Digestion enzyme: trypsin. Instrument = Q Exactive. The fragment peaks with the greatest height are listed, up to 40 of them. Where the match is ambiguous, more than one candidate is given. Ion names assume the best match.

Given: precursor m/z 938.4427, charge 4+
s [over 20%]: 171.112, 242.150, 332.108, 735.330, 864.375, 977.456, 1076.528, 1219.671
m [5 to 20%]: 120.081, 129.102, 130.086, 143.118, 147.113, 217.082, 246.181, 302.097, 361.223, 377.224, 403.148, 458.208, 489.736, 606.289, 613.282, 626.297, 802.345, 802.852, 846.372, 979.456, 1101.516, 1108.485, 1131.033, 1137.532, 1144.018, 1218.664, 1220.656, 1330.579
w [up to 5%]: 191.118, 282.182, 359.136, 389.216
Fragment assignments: imm. F = 120.081, a(2)+ = 129.102, y(1)-NH3+ = 130.086, int. VA-CO = 143.118, y(1)+ = 147.113, int. VA = 171.112, int. TD = 217.082, y(2)+ = 246.181, int. PLA = 282.182, int. PTC(+57.02) = 359.136, y(3)+ = 377.224, int. PTC(+57.02)V = 458.208, y(5)+ = 606.289, y(6)+ = 735.330, y(7)-H2O+ = 846.372, y(7)+ = 864.375, y(8)+ = 977.456, y(9)+ = 1076.528, y(20)-H2O++ = 1144.018
Sequence: GVAFPTC(+57.02)VSVNNTVC(+57.02)HFSPLATDEAVLEENDMVK
Reliability: 60%
Runners-up: something unlisted 40%
Observed mass: 3749.742 Da